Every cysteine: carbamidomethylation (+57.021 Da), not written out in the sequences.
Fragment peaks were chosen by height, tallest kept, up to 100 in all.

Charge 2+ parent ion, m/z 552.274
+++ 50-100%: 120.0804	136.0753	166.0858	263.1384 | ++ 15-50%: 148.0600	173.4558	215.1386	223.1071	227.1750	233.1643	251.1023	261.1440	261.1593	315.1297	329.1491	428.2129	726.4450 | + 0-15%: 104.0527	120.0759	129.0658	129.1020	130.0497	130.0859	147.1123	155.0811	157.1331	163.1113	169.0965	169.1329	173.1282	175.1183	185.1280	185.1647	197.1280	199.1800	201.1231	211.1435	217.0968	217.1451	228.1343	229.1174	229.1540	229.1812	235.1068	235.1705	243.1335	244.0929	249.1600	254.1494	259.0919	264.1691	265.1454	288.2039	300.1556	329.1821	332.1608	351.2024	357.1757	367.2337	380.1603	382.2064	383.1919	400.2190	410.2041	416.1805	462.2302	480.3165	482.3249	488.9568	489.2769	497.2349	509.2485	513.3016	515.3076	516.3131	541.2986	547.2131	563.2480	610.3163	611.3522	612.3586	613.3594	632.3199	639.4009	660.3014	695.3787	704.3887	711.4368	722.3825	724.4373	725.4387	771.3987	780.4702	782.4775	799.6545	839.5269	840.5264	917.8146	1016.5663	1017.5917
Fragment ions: 120.0804 is imm. F, 129.0658 is b2, 136.0753 is imm. Y, 166.0858 is y1, 244.0929 is int GAD, 300.1556 is int ADL, 315.1297 is b4, 329.1491 is y2, 357.1757 is int GADL, 400.2190 is a5, 410.2041 is b5-H2O, 416.1805 is y3, 428.2129 is b5, 513.3016 is a6, 541.2986 is b6, 563.2480 is y4, 771.3987 is y6-H2O
Likeliest peptide: AGADLIFSYF, very strong, 99%
Modified residues: none
Theoretical neutral mass: 1102.5335 Da
Share of listed intensity explained: 37%
Source protein: Delta-aminolevulinic acid dehydratase (hemB, P0ACB2)
Residues: 304-313
Species: Escherichia coli
Neutral mass: 1102.533 Da
Residues the ladder does not order: A1-G2, A3-D4

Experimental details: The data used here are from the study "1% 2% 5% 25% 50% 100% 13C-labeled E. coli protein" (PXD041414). The specimen is from Escherichia coli. Sample conditions: material: cells; medium: M9 minimal medium with glucose; extract: TCA-acetone protein extract, FASP tryptic digest; treatment: 13C-glucose labelling; dose: 5% 13C atom abundance. Protease used: trypsin. The mass spectrometer used was Orbitrap Fusion, with HCD as the fragmentation method.